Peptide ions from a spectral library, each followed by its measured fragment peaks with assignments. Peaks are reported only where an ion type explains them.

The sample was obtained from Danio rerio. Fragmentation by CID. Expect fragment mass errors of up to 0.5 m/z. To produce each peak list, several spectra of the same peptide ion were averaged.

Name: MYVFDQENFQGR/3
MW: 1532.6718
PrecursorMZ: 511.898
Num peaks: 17
232.00 13 y2
294.80 12 b2
360.00 29 y3
394.00 18 b3
457.00 18 b7^2
497.00 11 y8^2
506.00 100 prec-H2O^3
507.00 41 y4
508.00 11 y4 M+1
541.00 20 b4
570.80 12 y9^2
587.80 18 b9^2
620.00 20 y10^2
621.00 30 y5
622.00 12 y5 M+1
656.00 13 b5
784.20 11 b6
Reliability: firm, 99%

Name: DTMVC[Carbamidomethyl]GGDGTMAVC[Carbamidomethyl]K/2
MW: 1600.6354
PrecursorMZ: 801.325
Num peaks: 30
307.20 46 y2
330.00 29 b3-H2O
406.20 33 y3
447.20 27 b4
477.40 39 y4
578.20 22 y11^2
607.20 20 b5
608.40 37 y5
627.80 47 y12^2
693.20 29 y13^2 or a7
766.40 47 y7
767.40 23 y7 M+1
792.80 72 prec-H2O^2
836.20 26 b8
881.40 20 y8
938.40 23 y9
977.40 19 y10-H2O or b10-NH3
994.40 22 b10
995.40 68 y10
996.40 35 y10 M+1
1138.60 26 y11-NH3
1139.60 20 y11-NH3 M+1
1155.60 100 y11
1156.60 44 y11 M+1
1196.40 23 b12
1254.60 19 y12
1277.60 36 b13-H2O
1278.60 31 b13-H2O M+1
1295.60 39 b13
1296.60 23 b13 M+1
Reliability: firm, 99%